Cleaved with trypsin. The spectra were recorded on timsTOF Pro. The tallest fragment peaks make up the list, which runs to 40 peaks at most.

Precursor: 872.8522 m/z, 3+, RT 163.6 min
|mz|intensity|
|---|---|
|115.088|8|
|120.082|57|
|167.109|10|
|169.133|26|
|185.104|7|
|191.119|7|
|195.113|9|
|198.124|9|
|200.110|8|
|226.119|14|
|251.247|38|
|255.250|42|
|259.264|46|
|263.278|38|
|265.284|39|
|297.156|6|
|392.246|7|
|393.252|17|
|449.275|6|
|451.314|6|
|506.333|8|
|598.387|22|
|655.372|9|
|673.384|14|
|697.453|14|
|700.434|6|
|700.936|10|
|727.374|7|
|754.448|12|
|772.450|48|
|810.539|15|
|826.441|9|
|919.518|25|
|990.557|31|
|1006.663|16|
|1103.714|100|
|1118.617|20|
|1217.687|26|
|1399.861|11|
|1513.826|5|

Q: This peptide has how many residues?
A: It contains 19 residues.

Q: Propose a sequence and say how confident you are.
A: [TMTpro]-SPPSVFAQVPQAPPVLVFK[TMTpro], almost certain, 99%

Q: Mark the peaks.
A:
* 451.31 = y1
* 598.39 = y2
* 697.45 = y3
* 810.54 = y4
* 1006.66 = y6
* 1103.71 = y7
* 1399.86 = y10
* 700.43 = y10²⁺
* 392.25 = b1
* 673.38 = b4
* 772.45 = b5
* 919.52 = b6
* 990.56 = b7
* 1118.62 = b8
* 1217.69 = b9
* 1513.83 = b12
* 655.37 = b4-H2O
* 754.45 = b5-H2O
* 195.11 = int PP
* 198.12 = int PQ-CO
* 226.12 = int PQ
* 297.16 = int PQA
* 506.33 = int PPVLV
* 120.08 = imm(F)

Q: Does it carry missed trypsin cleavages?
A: No missed cleavages.

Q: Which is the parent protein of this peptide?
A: Aspartate aminotransferase (Got1, G3GZZ0), residues 2 to 20.

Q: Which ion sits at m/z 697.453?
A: It is y3 at m/z 697.453: the last 3 residues (VFK), charge 1+.

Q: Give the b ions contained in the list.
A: b1, b4, b5, b6, b7, b8, b9 and b12.